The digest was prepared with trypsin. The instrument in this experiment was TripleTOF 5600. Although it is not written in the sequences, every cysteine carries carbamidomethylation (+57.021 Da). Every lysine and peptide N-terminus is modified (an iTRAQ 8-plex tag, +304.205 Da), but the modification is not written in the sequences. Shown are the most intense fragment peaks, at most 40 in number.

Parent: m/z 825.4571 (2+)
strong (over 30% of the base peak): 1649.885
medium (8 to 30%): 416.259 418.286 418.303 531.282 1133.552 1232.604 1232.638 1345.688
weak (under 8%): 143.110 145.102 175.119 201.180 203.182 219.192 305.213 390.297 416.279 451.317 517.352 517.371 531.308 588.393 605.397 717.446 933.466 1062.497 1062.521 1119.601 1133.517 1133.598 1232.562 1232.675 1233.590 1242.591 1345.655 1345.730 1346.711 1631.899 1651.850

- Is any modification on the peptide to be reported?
  None.

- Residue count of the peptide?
  12 residues in total.

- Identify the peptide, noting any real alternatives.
  LVAESSIDDQIR (confident, 99%)

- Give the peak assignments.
  1649.885 = parent | 418.303 = b1 | 1345.688 = b10-17 | 1133.552 = y10 | 1232.604 = y11 | 531.282 = y4 | 416.259 = y3 | 305.213 = tag ion | 933.466 = y8 | 517.371 = b2 | 175.119 = y1 | 1062.497 = y9 | 588.393 = b3 | 717.446 = b4 | 390.297 = a1 | 1119.601 = b8

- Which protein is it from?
  Importin N-terminal domain-containing protein (Ahy_A06g027687, A0A445CPG8), residues 49 to 60.

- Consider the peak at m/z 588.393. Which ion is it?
  mz=588.393; ion=b3; description=the first 3 residues (LVA), charge 1+